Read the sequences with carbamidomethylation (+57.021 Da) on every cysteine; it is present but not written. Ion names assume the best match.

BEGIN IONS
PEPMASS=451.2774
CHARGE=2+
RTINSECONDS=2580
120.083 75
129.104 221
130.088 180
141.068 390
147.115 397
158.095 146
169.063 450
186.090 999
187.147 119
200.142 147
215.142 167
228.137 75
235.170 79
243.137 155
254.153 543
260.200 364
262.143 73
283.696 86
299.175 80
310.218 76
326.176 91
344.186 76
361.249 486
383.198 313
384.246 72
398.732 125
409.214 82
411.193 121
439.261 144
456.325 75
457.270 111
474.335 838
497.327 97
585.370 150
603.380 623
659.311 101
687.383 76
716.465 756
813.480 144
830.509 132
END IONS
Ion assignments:
| m/z | ion |
|---|---|
| 129.10 | y_1-H2O |
| 130.09 | y_1-NH3 |
| 147.12 | y_1 |
| 158.10 | a_2 |
| 169.06 | b_2-NH3 |
| 186.09 | b_2 |
| 187.15 | int. IT-CO |
| 200.14 | int. NL-CO |
| 215.14 | int. IT |
| 228.14 | int. NL |
| 243.14 | int. LE |
| 260.20 | y_2 |
| 299.18 | b_3 |
| 326.18 | int. EIT-H2O |
| 344.19 | int. EIT |
| 361.25 | y_3 |
| 411.19 | b_4-NH3 |
| 456.33 | y_4-H2O |
| 457.27 | int. LEIT |
| 474.34 | y_4 |
| 585.37 | y_5-H2O |
| 603.38 | y_5 |
| 716.47 | y_6 |
| 813.48 | y_7-NH3 |
| 830.51 | y_7 |
Candidate sequences: {"ANLEITLK": "99%"}
PTMs: none | Calculated mass: 900.5280 Da | Intensity explained: 75% | Neutral mass: 900.540 Da | Order taken from the database: none

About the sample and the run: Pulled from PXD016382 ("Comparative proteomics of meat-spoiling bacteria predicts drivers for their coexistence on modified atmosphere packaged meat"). Experimental condition: material: bacterial cells; medium: meat simulation medium; time: exponential growth phase. Digestion of the proteins employed trypsin. Tandem mass spectra were obtained on Q Exactive HF-X by means of HCD fragmentation.